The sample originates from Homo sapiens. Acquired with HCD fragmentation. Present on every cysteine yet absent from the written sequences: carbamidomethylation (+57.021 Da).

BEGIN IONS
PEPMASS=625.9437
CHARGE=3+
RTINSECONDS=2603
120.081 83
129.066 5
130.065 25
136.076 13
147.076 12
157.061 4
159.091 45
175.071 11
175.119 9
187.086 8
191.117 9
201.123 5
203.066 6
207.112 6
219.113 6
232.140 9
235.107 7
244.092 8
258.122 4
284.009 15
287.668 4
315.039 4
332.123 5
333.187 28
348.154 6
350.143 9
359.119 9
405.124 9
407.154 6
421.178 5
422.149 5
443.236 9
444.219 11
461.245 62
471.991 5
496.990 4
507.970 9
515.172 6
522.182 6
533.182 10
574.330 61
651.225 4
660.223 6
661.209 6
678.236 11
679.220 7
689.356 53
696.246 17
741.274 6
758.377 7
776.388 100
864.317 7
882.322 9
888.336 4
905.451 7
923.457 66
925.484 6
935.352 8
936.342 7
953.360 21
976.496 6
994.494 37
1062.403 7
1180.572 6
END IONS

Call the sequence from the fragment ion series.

Since the precursor at m/z 625.9437 has charge 3+, its neutral mass is 1874.809 Da.

y-ion ladder, read starting at the C-terminus, from H2O plus a proton (19.018):
y1 175.119: +156.101 = R
y2 232.140: +57.021 = G
y3 333.187: +101.047 = T
y4 461.245: +128.058 = Q
y5 574.330: +113.085 = L/I
y6 689.356: +115.026 = D
y7 776.388: +87.032 = S
y8 923.457: +147.069 = F
y9 994.494: +71.037 = A
y10 1180.572: +186.078 = W
Last y ion to MH+: 695.24 = an unassigned stretch

The b ions, taken from the N-terminus, build up from a proton (1.007):
b2 175.071: +174.064 = a gap consistent with S + S
b4 405.124: +230.053 = a gap consistent with D + D
b5 533.182: +128.058 = Q
b6 696.246: +163.064 = Y
b7 882.322: +186.076 = W
b8 953.360: +71.038 = A

What the steps support is <gap 174.064><gap 230.053>QYWAFSDLQTGR; they leave the rest open. L is written for L/I.

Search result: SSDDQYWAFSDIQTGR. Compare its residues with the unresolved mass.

174.064 = SS (calculated 174.064)
230.053 = DD (calculated 230.054)
Calculated mass 1874.807 Da; observed 1874.809 Da.

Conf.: near certain
Annotation: y1 175.119; y2 232.140; y3 333.187; y4 461.245; y5 574.330; y5^2+ 287.668; y6 689.356; y7 776.388; y8 923.457; y9 994.494; y10 1180.572; b2 175.071; b4 405.124; b5 533.182; b6 696.246; b7 882.322; b8 953.360; y4-H2O 443.236; y4-NH3 444.219; y7-H2O 758.377; y8-H2O 905.451; b2-H2O 157.061; b5-H2O 515.172; b6-H2O 678.236; b6-NH3 679.220; b7-H2O 864.317; b8-H2O 935.352; b8-NH3 936.342; a2 147.076; internal-AF-CO 191.117; internal-SD 203.066; internal-FS-CO 207.112; internal-AF 219.113; internal-FS 235.107; internal-DQ 244.092; internal-WA 258.122; internal-DDQ 359.119; internal-DQY 407.154; internal-DDQY 522.182; imm F 120.081; imm Y 136.076; imm W 159.091